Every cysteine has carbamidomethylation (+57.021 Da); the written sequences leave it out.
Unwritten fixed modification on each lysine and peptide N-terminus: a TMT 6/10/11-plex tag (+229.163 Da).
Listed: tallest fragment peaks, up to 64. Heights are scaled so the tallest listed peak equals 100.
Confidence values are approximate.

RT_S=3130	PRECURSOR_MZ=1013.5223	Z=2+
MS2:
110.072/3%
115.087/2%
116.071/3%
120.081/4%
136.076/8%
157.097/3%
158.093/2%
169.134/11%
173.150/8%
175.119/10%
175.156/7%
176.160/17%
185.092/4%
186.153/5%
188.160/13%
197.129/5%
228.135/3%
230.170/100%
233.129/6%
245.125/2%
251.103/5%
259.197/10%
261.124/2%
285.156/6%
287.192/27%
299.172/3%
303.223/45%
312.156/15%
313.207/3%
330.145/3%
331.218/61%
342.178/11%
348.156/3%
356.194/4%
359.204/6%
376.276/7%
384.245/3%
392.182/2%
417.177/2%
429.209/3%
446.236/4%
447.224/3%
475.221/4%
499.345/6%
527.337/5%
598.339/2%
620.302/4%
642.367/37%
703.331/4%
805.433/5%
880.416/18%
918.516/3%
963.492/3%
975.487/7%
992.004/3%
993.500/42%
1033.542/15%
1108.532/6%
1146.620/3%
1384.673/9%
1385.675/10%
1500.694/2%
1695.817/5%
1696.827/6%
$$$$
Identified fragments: 175.119 = y1, 359.204 = y3, 446.236 = y4, 620.302 = y6, 880.416 = y8, 993.500 = y9, 1108.532 = y10, 1384.673 = y12, 1695.817 = y15, 331.218 = b1, 527.337 = b3, 642.367 = b4, 805.433 = b5, 918.516 = b6, 1033.542 = b7, 1146.620 = b8, 158.093 = y1-NH3, 245.125 = y2-NH3, 342.178 = y3-NH3, 429.209 = y4-NH3, 975.487 = y9-H2O, 303.223 = a1, 499.345 = a3, 157.097 = int. SP-CO, 169.134 = int. PV-CO, 185.092 = int. SP, 197.129 = int. PV, 233.129 = int. PY-CO, 251.103 = int. YS, 261.124 = int. PY, 312.156 = int. PVD, 330.145 = int. PYS-H2O, 348.156 = int. PYS, 392.182 = int. DYI, 475.221 = int. PVDY, 703.331 = int. PVDYID, 136.076 = Imm-Y, 230.170 = whole tag, 1385.675 = y12 isotope, 1696.827 = y15 isotope
Putative peptide: TPVDYIDLPYSSSPSR
Assignment confidence: 99%
Theoretical neutral mass: 2025.0258 Da
Error: +2.1 ppm
Matched intensity: 78%
Backbone bonds with an ion: 11 of 15
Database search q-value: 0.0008
Source protein: Sorbin and SH3 domain-containing protein 1 (Sorbs1, Q62417)
Location: 1189-1204
Order not fixed by the main ion series: P2-V3, P9-Y10, P14-S15

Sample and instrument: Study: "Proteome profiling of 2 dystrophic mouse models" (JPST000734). Source organism: Mus musculus. The sample: strain: C57BL/6 background; material: tibialis anterior muscle; health: mixed: healthy and Duchenne muscular dystrophy models; time: 80 weeks of age; multiplexed genotypes: wild type, mdx, mdx52 (3 mice each); fraction: IEF fraction 29. Digestion enzyme: trypsin. The instrument was Q Exactive, and the fragmentation method was HCD.